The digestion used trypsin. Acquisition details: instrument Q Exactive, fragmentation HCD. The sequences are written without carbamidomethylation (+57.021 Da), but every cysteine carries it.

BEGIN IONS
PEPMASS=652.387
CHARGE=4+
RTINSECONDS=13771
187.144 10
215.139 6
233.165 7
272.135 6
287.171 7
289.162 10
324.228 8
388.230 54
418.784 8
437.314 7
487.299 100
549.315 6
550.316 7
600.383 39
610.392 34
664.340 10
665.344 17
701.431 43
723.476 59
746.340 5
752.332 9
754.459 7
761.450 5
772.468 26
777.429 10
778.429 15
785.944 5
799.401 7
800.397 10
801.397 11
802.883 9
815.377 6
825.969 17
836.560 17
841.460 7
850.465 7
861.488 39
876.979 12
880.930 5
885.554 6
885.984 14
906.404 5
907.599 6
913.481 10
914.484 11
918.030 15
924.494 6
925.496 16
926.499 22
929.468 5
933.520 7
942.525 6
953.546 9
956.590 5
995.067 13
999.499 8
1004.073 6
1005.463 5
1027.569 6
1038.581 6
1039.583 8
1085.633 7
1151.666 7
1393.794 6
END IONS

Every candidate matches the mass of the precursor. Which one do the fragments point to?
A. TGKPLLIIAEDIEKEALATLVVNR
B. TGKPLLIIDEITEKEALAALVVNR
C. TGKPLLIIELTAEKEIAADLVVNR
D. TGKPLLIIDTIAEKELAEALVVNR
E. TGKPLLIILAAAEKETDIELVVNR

The answer is A.

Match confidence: 0.99
Peak assignments:
y4: 487.299
b7: 723.476
y3: 388.230
y6: 701.431
b16++: 861.488
y5: 600.383
b6: 610.392
y7: 772.468
b8: 836.560
b15++: 825.969
b17++: 918.030
y16++: 885.984
b19-H2O++: 995.067
y16-H2O++: 876.979
y14-NH3++: 777.429
internal-TL-CO: 187.144
y2: 289.162
b18++: 953.546
internal-PLL: 324.228
b8++: 418.784
y17-H2O++: 933.520
y7-H2O: 754.459
y15++: 850.465
b3: 287.171
internal-PLLI: 437.314
y15-H2O++: 841.460
y10: 1085.633
b11: 1151.666
b19++: 1004.073
b9: 907.599
y2-NH3: 272.135
y8: 885.554
internal-TL: 215.139
y17++: 942.525
b13: 1393.794
y9: 956.590
y14++: 785.944
b14++: 761.450